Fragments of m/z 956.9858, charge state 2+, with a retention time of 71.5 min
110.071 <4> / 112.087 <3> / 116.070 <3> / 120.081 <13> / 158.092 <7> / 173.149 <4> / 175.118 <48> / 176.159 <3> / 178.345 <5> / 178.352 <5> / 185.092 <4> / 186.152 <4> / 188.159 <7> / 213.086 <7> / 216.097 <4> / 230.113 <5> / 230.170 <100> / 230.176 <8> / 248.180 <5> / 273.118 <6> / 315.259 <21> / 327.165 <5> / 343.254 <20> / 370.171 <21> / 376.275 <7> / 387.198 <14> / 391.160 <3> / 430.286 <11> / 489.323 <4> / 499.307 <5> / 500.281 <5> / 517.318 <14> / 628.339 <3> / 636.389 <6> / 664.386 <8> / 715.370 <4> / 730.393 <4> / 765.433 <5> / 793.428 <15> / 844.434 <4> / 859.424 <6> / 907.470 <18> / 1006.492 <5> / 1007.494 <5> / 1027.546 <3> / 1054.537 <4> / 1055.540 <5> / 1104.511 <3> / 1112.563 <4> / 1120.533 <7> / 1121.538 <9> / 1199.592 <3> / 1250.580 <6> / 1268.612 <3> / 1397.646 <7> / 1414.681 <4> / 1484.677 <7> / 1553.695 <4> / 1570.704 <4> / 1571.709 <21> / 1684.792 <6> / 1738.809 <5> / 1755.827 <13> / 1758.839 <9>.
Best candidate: [TMT6plex]-ISSFENFGSSQLPDR, 0.99
Chemical formula: C81[13C]4H130N21[15N]O28; Precursor error: +2.1 ppm; Intensity explained: 70%; Protein match: Pro-interleukin-16 (Il16, O54824)
Identified fragments:
  175.118 y1
  387.198 y3
  500.281 y4
  628.339 y5
  715.370 y6
  859.424 y8
  1006.492 y9
  1120.533 y10
  1570.704 y14
  343.254 b1
  430.286 b2
  517.318 b3
  664.386 b4
  793.428 b5
  907.470 b6
  1054.537 b7
  158.092 y1-NH3
  273.118 y2-NH3
  370.171 y3-NH3
  1553.695 y14-NH3
  499.307 b3-H2O
  315.259 a1
  489.323 a3
  636.389 a4
  765.433 a5
  185.092 int(PD-CO)
  213.086 int(PD)
  216.097 int(SQ)
  391.160 int(FEN)
  112.087 imm(R-NH3)
  120.081 imm(F)
  230.170 cleaved tag
  1007.494 y9 M+1
  1055.540 b7 M+1

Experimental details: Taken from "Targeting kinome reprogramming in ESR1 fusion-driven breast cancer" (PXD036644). The study's record names Homo sapiens and Mus musculus. Sample details: material: patient-derived xenograft tumor; clinical group: ER-positive breast cancer; fraction: 04. The protease used was trypsin. Which instrument and fragmentation? LTQ Orbitrap and HCD.